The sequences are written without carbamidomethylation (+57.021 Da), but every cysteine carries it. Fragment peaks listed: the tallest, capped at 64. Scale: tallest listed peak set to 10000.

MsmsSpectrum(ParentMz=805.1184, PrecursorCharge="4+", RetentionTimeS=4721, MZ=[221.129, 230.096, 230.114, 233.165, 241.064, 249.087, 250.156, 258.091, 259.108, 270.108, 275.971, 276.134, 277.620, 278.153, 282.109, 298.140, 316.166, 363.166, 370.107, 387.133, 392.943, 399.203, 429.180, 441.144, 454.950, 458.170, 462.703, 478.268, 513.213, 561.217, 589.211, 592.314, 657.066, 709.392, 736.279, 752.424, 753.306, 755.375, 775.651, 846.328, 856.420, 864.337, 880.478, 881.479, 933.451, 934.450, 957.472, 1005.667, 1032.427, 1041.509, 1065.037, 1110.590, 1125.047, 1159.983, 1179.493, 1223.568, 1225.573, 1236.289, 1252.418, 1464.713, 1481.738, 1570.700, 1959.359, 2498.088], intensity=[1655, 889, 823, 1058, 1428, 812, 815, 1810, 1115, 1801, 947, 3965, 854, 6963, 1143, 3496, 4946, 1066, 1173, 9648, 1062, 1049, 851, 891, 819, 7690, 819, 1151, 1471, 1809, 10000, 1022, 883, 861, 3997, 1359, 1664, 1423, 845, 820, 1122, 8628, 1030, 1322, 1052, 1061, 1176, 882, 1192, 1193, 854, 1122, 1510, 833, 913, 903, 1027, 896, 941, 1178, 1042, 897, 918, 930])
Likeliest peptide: CPEALFQPSFLGMESAGIHETCYNSIMK
Posterior probability: 90%
Modifications: only the fixed ones
Formula: C140H213N35O44S4
Error: +1.8 ppm
Bonds covered: 7 of 27
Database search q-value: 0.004
Ion assignments:
y2 278.153
y4 478.268
y5 592.314
y6 755.375
b2 258.091
b3 387.133
b4 458.170
a2 230.096
int. PEA 298.140

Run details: Cleaved with trypsin. MS/MS acquired on Q Exactive.